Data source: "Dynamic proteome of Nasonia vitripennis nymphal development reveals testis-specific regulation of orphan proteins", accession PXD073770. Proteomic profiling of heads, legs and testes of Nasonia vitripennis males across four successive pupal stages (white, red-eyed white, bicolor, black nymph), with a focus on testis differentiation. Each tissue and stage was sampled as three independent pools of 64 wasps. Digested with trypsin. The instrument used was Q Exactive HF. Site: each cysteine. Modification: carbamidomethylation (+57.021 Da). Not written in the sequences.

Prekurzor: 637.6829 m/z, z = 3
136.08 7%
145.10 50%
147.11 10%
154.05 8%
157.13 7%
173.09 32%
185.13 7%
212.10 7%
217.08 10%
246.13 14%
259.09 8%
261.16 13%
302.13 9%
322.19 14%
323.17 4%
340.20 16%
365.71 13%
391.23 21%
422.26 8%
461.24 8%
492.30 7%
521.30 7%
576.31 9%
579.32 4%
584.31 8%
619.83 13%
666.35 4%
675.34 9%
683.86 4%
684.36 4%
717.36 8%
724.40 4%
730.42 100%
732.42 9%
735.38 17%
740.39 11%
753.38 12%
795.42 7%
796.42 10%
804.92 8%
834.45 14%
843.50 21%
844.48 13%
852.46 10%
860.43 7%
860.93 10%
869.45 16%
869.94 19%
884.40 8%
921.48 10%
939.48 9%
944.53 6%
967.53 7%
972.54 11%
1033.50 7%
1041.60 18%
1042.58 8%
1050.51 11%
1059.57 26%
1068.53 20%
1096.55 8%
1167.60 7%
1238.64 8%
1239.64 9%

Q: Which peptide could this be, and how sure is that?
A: IAHGLSSSVSELPNKPFK
Match probability: 0.99
Competing matches: none

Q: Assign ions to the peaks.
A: 147.11 [y1], 157.13 [a2], 185.13 [b2], 212.10 [internal PN], 217.08 [internal SE], 322.19 [b3], 340.20 [internal PNK], 365.71 [y6++], 391.23 [y3], 422.26 [y7++], 461.24 [b10-H2O++], 492.30 [b5], 521.30 [y9-H2O++], 576.31 [y16+++], 579.32 [b6], 584.31 [internal PNKPF], 666.35 [b7], 730.42 [y6], 735.38 [b8-H2O], 753.38 [b8], 795.42 [y15++], 834.45 [b9-H2O], 843.50 [y7], 852.46 [b9], 921.48 [b10-H2O], 939.48 [b10], 972.54 [y8], 1050.51 [b11-H2O], 1059.57 [y9], 1068.53 [b11]
Likely interfering peptide: TAEELQAAEDKVNHLNK (3+), giving 173.09 [b2], 261.16 [y2], 302.13 [b3], 724.40 [y6], 967.53 [y8], 1167.60 [y10], 1238.64 [y11]